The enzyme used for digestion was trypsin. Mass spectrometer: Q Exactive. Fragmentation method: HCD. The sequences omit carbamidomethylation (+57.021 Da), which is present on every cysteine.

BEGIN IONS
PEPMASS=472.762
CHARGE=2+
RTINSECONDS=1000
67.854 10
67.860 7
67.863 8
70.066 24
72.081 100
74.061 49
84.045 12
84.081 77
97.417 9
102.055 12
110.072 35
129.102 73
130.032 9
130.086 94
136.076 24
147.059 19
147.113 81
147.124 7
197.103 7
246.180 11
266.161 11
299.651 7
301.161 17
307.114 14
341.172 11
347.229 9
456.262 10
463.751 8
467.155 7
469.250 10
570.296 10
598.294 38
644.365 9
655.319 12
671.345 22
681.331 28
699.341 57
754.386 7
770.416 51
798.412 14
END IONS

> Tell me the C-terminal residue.
K, that is, lysine.

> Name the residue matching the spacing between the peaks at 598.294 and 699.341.
The gap is 101.047, which matches threonine (T), residue mass 101.048.

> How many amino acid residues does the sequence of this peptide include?
9 amino acid residues.

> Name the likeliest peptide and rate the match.
- SGRPAETVK	firm

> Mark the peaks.
70.066 = Imm-P, 72.081 = Imm-V, 74.061 = Imm-T, 84.045 = Imm-E-H2O, 84.081 = Imm-K-NH3, 102.055 = Imm-E, 129.102 = y1-H2O, 130.086 = y1-NH3, 147.113 = y1, 246.180 = y2, 299.651 = b6^2+, 301.161 = b3, 341.172 = b7-H2O^2+, 347.229 = y3, 463.751 = prec-H2O^2+, 469.250 = b5, 570.296 = a6, 598.294 = b6, 644.365 = y6, 671.345 = a7, 681.331 = b7-H2O, 699.341 = b7, 770.416 = a8, 798.412 = b8

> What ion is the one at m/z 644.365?
Peak m/z 644.365 -> y6: the last 6 residues (PAETVK), charge 1+.

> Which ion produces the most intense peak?
m/z 72.081 is assigned as Imm-V, that is, the immonium ion of valine.